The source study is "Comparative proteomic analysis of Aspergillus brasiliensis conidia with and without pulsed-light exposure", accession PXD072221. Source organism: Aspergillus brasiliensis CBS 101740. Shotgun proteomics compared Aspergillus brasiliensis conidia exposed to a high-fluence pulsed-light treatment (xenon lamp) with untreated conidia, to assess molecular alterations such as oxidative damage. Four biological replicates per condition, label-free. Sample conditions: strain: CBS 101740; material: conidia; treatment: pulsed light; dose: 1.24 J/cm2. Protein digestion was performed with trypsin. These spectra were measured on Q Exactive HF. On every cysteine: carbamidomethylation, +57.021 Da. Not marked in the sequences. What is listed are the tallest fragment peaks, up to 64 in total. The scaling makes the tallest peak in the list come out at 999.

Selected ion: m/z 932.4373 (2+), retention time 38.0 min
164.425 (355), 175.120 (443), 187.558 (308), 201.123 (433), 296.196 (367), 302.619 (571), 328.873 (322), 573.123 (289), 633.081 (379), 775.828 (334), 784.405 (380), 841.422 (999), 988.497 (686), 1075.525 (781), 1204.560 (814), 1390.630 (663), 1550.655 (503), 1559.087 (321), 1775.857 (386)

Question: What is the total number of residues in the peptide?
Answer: The peptide is 17 residues long.

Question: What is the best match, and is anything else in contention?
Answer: ISICGEESFGTGSNHIR
Probability correct: 99%
Next best: none in contention

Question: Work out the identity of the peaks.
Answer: 175.120 [y1]; 784.405 [y7]; 841.422 [y8]; 988.497 [y9]; 1075.525 [y10]; 1204.560 [y11]; 1390.630 [y13]; 1550.655 [y14]; 775.828 [y14^2+]; 201.123 [b2]; 296.196 [b3-H2O]

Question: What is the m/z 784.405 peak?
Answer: Ion y7 is the peak at m/z 784.405: the last 7 residues (TGSNHIR), charge 1+.